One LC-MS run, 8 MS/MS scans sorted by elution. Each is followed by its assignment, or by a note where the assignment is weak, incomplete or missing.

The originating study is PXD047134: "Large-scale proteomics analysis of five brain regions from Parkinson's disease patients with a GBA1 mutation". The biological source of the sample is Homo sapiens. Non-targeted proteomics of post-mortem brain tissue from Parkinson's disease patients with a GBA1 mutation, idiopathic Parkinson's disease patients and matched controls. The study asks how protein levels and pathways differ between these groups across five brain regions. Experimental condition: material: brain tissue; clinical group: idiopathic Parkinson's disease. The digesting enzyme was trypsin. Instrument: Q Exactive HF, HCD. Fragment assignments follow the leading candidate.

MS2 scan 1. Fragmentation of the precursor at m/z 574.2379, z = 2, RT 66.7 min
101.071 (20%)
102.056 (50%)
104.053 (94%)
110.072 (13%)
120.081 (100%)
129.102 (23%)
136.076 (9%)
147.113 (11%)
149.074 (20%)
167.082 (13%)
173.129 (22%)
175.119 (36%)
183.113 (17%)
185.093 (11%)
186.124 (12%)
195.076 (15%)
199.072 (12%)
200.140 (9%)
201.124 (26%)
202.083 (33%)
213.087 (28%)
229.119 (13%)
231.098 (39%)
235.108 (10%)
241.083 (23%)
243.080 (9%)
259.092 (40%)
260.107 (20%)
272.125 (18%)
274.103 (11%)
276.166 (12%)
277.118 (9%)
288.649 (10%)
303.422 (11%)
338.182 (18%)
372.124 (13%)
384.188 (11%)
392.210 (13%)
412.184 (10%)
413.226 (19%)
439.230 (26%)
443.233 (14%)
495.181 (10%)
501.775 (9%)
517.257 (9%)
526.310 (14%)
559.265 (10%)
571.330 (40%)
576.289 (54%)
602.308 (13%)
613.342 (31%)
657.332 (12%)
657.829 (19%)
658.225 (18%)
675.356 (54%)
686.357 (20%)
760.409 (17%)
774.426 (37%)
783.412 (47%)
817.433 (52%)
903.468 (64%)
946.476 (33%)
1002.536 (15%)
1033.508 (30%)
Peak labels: 120.081: imm F; 175.119: y(1); 495.181: y(3); 235.108: a(2); 136.076: imm Y
Peptide: FDNLYC(cam)C(cam)R
Chance of being right: 0.85
Chemical formula: C48H70N14O15S2
Residues whose order the peaks leave open: F1-Y5
Probably co-isolated: LSEGFSIHTR (2+), giving 201.124: b(2); 276.166: y(2); 413.226: y(3); 526.310: y(4); 613.342: y(5); 760.409: y(6); 817.433: y(7); 946.476: y(8); 1033.508: y(9)

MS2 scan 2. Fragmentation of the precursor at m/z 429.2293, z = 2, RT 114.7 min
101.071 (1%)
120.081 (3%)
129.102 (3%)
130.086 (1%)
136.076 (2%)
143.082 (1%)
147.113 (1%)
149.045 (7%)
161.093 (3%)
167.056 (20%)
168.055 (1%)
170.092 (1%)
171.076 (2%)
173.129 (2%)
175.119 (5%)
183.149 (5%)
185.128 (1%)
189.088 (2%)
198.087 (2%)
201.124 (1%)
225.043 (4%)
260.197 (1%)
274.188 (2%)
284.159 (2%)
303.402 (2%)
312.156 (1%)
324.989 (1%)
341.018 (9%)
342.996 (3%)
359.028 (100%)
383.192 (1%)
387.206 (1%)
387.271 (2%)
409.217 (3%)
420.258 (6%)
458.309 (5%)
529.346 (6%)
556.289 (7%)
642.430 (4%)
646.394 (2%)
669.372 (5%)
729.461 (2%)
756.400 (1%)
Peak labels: 556.289: y(4); 669.372: y(5); 175.119: y(1); 161.093: a(2); 409.217: y(3); 120.081: imm F; 189.088: b(2); 284.159: b(3)-H2O; 171.076: b(2)-H2O; 756.400: y(6)
Peptide: TSIFSFR
Chance of being right: 0.45
Next best: TSLFSFR 0.45
Mass alone cannot separate the I and L versions.

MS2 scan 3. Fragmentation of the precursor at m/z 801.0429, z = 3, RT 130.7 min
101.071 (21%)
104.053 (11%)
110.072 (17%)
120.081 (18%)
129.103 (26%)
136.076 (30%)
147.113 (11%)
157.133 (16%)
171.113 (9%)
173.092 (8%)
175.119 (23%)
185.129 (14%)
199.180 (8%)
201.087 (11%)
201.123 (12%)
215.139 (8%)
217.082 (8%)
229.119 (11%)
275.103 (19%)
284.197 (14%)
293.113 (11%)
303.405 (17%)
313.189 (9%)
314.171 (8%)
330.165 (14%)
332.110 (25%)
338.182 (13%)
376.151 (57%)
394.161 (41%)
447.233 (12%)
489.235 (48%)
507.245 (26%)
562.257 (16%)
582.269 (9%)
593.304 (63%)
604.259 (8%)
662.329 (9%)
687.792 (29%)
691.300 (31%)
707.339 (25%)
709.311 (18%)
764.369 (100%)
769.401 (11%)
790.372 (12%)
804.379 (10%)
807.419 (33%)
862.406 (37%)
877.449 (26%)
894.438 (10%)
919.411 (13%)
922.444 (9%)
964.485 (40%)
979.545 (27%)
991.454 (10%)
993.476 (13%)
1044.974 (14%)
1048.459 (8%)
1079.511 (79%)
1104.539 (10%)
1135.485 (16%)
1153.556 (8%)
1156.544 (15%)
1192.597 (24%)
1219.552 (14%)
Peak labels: 691.300: y(7); 175.119: y(1); 101.071: imm Q; 562.257: y(6); 1135.485: y(11); 157.133: a(2); 1156.544: y(21)-H2O^2+; 1044.974: y(19)^2+; 185.129: b(2); 919.411: y(9); 447.233: y(5); 790.372: y(8); 104.053: imm M; 894.438: b(8); 313.189: b(3); 1048.459: y(10)
Peptide: ALQPPC(cam)NLLMQSEEVEDSGGAR
Chance of being right: 0.99
Chemical formula: C98H161N29O37S2
Residues whose order the peaks leave open: A1-L2, P4-L8, L9-Q11, S18-A21
Probably co-isolated: AVLVDLEPGTMDSVR (2+), giving 171.113: b(2); 284.197: b(3); 862.406: y(8); 991.454: y(9); 1104.539: y(10)

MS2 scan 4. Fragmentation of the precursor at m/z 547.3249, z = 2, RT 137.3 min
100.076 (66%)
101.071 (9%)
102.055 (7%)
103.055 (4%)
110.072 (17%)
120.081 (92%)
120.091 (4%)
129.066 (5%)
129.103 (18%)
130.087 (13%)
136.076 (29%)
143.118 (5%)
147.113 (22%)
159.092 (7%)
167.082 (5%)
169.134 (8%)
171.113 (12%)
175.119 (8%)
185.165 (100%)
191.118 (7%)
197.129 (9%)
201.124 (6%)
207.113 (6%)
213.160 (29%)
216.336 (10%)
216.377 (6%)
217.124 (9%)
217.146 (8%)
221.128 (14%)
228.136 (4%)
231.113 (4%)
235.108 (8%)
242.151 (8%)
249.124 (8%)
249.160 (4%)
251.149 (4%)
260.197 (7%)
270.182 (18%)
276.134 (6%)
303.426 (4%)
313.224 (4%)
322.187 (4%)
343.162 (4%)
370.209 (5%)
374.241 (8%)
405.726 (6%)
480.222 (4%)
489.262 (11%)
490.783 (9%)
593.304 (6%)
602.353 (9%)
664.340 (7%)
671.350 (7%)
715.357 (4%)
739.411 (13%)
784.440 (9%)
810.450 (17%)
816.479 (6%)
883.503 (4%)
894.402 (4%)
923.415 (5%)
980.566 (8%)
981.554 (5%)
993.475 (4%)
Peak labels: 136.076: imm Y; 784.440: y(6); 490.783: y(8)^2+; 980.566: y(8); 175.119: y(1); 671.350: y(5); 883.503: y(7)
Peptide: LPVLGYIYR
Chance of being right: 0.90
Chemical formula: C54H84N12O12
Residues whose order the peaks leave open: G5-Y8

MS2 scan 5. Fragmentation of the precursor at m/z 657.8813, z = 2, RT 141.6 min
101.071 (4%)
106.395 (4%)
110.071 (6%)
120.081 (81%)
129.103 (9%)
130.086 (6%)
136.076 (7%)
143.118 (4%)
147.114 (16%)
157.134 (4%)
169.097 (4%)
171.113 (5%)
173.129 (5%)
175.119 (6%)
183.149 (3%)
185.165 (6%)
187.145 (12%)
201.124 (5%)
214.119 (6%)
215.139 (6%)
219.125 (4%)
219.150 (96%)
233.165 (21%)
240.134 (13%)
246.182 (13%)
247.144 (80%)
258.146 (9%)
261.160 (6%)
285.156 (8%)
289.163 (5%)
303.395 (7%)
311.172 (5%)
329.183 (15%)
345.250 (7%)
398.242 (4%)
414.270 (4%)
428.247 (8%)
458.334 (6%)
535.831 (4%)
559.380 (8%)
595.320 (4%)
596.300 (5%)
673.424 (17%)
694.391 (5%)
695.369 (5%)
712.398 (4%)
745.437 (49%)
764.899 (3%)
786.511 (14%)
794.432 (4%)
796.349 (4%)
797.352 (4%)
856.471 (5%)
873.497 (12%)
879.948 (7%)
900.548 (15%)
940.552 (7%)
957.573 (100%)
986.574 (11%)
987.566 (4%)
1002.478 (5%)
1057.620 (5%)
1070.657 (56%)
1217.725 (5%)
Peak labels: 120.081: imm F; 745.437: y(7); 329.183: b(4); 240.134: b(3)-H2O; 873.497: y(8); 986.574: y(9); 258.146: b(3); 214.119: VGG internal; 175.119: y(1); 856.471: y(8)-NH3; 289.163: y(3); 311.172: b(4)-H2O; 1057.620: y(10); 101.071: imm Q
Peptide: GSLALQPFLVGGR
Chance of being right: 0.99
Chemical formula: C60H99N17O16
Residues whose order the peaks leave open: G1-L3, P7-V10

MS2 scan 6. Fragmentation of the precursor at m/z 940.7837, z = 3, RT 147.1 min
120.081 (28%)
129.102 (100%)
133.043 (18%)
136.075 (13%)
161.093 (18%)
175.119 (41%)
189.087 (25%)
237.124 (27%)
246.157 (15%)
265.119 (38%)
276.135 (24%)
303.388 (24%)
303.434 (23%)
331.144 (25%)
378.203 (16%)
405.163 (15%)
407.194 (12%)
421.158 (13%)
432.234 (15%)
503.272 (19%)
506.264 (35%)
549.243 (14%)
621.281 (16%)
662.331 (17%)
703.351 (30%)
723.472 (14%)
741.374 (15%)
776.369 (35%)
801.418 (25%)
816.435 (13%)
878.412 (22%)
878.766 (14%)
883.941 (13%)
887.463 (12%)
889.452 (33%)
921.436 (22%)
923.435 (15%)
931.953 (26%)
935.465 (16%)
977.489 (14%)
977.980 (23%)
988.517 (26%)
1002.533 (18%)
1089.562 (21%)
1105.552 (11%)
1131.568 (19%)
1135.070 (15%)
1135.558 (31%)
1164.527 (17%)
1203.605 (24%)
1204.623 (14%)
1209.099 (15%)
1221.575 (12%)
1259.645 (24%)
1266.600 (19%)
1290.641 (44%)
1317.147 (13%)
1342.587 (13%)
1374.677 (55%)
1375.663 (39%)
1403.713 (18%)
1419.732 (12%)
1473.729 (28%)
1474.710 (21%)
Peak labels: 175.119: y(1); 120.081: imm F; 189.087: b(2); 161.093: a(2); 741.374: y(5); 405.163: b(4); 1135.070: y(18)^2+; 977.489: y(15)^2+; 136.075: imm Y; 1342.587: y(10)
Peptide: TSTDFSEVIKQELEDNDKYQQFR
Chance of being right: 0.90
Chemical formula: C122H186N32O45
Residues whose order the peaks leave open: T1-S2, T3-D4, S6-V8, I9-L13, E14-K18, Y19-F22
Probably co-isolated: AVC(cam)M(ox)LSNTTAIAEAWAR (2+), giving 246.157: y(2); 331.144: b(3); 432.234: y(3); 503.272: y(4); 703.351: y(6); 816.435: y(7); 988.517: y(9); 1290.641: y(12)

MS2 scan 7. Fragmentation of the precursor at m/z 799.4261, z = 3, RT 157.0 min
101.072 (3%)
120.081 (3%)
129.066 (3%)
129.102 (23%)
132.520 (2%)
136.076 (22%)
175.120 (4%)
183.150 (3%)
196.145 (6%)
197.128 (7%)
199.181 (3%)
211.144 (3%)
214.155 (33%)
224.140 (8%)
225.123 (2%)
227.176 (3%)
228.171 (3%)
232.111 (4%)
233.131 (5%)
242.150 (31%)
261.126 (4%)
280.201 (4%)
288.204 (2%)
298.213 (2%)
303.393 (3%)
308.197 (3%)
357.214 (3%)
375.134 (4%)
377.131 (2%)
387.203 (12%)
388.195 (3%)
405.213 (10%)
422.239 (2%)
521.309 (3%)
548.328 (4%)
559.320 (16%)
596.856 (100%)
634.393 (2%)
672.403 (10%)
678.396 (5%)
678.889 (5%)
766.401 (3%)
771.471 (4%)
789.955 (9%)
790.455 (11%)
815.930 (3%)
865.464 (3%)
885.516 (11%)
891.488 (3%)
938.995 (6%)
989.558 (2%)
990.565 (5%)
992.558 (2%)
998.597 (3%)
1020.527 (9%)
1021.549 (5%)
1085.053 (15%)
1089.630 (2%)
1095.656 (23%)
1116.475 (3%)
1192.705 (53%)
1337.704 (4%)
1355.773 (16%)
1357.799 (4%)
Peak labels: 136.076: imm Y; 1085.053: y(18)^2+; 1020.527: y(17)^2+; 938.995: y(16)^2+; 175.120: y(1); 101.072: imm Q; 865.464: y(15)^2+; 228.171: b(2); 120.081: imm F; 357.214: b(3); 815.930: y(14)^2+; 211.144: b(2)-NH3; 766.401: b(6); 288.204: y(2)
Peptide: VKEYFVFRPGSIEQAVEEIR
Chance of being right: 0.90
Chemical formula: C110H170N28O32
Residues whose order the peaks leave open: V1-K2, F7-E18
Probably co-isolated: QIYPPINVLPSLSR (2+), giving 242.150: b(2); 405.213: b(3); 559.320: y(5); 672.403: y(6); 771.471: y(7); 885.516: y(8); 998.597: y(9); 1095.656: y(10); 1192.705: y(11); 1355.773: y(12)

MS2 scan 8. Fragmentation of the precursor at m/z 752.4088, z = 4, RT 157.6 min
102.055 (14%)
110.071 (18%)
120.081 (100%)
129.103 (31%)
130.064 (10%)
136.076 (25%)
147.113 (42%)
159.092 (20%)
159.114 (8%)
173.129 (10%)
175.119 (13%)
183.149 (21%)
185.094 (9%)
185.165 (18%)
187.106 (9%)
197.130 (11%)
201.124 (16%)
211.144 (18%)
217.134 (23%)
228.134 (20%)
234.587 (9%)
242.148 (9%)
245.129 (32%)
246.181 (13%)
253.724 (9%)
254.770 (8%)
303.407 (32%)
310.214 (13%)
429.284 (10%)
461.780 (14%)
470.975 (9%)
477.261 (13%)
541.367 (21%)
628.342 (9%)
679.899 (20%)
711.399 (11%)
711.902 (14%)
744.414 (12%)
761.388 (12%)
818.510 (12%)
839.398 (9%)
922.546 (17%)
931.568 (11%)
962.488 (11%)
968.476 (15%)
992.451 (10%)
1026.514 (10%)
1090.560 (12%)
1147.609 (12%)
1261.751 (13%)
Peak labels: 120.081: imm F; 147.113: y(1); 245.129: b(2); 129.103: y(1)-H2O; 217.134: a(2); 541.367: y(5); 110.071: imm H; 922.546: y(8); 461.780: y(8)^2+; 102.055: imm E; 711.902: y(13)^2+ M+1; 477.261: PNHK internal; 310.214: PLV internal; 246.181: y(2); 962.488: b(8); 711.399: y(13)^2+; 173.129: y(3)^2+
Peptide: FPLVEQTFFPNHKPMVTAPHFPVVVK
Chance of being right: 0.90
Chemical formula: C146H216N34O33S
Residues whose order the peaks leave open: F1-P2, L3-F8, F9-K13, P14-A18, P19-F21, P22-V23